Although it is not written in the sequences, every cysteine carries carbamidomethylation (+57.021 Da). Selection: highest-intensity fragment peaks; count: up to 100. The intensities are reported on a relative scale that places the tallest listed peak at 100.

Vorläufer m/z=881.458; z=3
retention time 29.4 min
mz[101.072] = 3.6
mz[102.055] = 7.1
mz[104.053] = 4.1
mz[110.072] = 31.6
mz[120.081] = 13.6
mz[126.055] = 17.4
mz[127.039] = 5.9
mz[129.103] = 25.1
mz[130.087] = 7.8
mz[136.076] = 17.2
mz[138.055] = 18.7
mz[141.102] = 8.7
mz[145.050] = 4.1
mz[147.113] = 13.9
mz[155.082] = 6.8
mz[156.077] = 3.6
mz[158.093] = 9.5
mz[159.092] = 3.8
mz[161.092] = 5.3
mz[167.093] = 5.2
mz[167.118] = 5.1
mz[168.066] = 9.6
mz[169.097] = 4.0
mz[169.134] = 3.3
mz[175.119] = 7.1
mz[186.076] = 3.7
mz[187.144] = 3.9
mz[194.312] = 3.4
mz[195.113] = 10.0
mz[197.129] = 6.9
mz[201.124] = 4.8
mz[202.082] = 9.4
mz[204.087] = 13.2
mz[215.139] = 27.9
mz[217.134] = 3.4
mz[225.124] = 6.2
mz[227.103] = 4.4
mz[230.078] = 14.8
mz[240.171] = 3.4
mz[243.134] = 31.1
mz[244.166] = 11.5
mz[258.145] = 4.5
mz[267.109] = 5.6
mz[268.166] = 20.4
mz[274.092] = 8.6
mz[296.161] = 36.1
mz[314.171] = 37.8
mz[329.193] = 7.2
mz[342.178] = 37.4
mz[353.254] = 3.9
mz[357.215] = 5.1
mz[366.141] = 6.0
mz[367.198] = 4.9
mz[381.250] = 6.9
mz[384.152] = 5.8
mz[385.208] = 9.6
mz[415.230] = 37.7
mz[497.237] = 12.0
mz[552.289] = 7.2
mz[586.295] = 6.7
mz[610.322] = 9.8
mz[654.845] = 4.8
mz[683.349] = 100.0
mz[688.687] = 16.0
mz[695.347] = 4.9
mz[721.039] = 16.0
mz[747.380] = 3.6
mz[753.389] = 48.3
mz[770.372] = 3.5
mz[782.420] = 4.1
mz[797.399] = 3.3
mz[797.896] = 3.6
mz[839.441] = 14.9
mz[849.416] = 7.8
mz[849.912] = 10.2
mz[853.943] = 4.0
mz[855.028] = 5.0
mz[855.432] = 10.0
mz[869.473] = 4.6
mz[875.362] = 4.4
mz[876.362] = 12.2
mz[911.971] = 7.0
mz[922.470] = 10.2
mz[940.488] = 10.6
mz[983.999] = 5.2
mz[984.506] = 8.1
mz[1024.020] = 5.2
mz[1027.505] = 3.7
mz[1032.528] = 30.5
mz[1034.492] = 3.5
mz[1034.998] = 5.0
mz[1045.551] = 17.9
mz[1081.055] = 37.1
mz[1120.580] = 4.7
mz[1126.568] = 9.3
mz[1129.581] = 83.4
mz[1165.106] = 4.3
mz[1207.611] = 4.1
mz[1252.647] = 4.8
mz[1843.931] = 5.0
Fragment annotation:
  147.113 y1
  415.230 y4
  552.289 y5
  695.347 y13²⁺
  983.999 y18²⁺
  1032.528 y19²⁺
  1081.055 y20²⁺
  1129.581 y21²⁺
  1165.106 y22²⁺
  243.134 b2
  314.171 b3
  385.208 b4
  129.103 y1-H2O
  130.087 y1-NH3
  1024.020 y19-NH3²⁺
  1120.580 y21-H2O²⁺
  225.124 b2-H2O
  296.161 b3-H2O
  367.198 b4-H2O
  102.055 a1
  215.139 a2
  357.215 a4
  101.072 Imm-Q
  104.053 Imm-M
  110.072 Imm-H
  984.506 y18²⁺ isotope
First choice: ELAAPPPPVLMHHGESSQVLHPGNK
Conf.: 90%
Chemical formula: C117H184N34O34S
Calculated monoisotopic mass: 2641.3435 Da
Bond coverage: 10 of 24
Taxon: Homo sapiens
Stretches of unproven order: E1-L2, P8-H12, H13-L20, P22-N24

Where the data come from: The material is from Homo sapiens. Recorded for this sample: material: blood plasma. Precursor fragmentation: HCD.